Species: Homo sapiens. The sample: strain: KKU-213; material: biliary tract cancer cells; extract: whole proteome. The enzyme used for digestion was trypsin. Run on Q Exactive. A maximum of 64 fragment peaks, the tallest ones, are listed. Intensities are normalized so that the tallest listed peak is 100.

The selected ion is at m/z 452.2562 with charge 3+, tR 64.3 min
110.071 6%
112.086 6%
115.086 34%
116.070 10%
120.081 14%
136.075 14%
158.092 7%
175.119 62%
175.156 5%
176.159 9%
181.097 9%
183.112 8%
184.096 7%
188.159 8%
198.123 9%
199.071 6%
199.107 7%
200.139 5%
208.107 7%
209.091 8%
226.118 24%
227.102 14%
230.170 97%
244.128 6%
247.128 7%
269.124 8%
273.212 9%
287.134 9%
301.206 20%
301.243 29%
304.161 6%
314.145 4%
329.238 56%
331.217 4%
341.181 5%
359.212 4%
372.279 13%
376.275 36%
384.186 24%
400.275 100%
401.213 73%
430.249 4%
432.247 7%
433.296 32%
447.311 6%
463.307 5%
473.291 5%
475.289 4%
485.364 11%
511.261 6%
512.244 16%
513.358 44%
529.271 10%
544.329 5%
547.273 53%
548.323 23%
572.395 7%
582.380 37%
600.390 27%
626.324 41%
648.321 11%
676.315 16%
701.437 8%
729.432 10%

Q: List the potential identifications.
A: (tmt)-VALSEPQPER (confidence 99%)

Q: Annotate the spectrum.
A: b2 at 400.275, cleaved tag at 230.170, y3 at 401.213, y1 at 175.119, b1 at 329.238, b3 at 513.358, y5 at 626.324, b4-18 at 582.380, a1 at 301.243, b4 at 600.390, y3-17 at 384.186, PQ internal at 226.118, y4-17 at 512.244, EP internal at 227.102, a2 at 372.279, a3 at 485.364, b5 at 729.432, y4 at 529.271, y2-17 at 287.134, PQ-28 internal at 198.123, a5 at 701.437, EP-18 internal at 209.091, y1-17 at 158.092, EP-28 internal at 199.107, a4 at 572.395, y4-18 at 511.261, y2 at 304.161, immonium R-17 at 112.086